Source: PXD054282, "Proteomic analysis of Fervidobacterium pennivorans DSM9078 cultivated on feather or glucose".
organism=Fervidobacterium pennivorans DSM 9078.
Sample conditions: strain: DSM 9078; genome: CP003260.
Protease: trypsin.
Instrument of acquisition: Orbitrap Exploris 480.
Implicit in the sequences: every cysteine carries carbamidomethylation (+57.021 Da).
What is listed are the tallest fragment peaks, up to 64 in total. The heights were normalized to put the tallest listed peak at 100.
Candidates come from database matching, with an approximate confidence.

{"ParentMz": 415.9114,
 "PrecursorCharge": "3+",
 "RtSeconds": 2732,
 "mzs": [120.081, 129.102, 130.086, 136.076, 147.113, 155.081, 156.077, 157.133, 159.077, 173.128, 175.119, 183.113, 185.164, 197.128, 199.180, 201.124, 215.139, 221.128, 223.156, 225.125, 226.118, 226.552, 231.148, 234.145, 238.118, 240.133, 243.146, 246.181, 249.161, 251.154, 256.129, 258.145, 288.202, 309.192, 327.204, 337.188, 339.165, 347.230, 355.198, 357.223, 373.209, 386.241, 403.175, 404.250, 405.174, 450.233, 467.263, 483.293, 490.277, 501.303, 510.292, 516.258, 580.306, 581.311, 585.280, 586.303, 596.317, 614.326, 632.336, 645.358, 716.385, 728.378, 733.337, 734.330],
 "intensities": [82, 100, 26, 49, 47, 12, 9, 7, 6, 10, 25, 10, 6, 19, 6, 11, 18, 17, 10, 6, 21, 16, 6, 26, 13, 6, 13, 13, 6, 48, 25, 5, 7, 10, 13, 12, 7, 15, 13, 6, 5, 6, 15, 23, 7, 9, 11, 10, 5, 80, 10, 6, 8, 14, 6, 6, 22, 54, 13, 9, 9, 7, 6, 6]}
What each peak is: 120.081: imm F | 129.102: y1-H2O | 130.086: y1-NH3 | 147.113: y1 | 155.081: internal PG | 159.077: internal GT | 173.128: internal TV-CO | 183.113: internal TV-H2O | 201.124: internal TV | 215.139: a2 | 225.125: b2-H2O | 238.118: internal PGT-H2O | 240.133: internal GTV-H2O | 243.146: internal NK | 246.181: y2 | 251.154: y5²⁺ | 256.129: internal PGT | 258.145: internal GTV | 339.165: b3-H2O | 347.230: y3 | 355.198: internal PGTV | 386.241: y4-H2O | 404.250: y4 | 467.263: b4-H2O | 483.293: y5-H2O | 501.303: y5 | 614.326: b5-H2O | 632.336: b5
Putative peptide: ELNKFLPGTVK
Confidence in the match: 99%
Calculated mass: 1244.7129 Da
Explained intensity: 62%
Bond coverage: 6 of 10
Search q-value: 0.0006
Termini: one end was not made by the enzyme
Order not shown by the fragments: E1-F5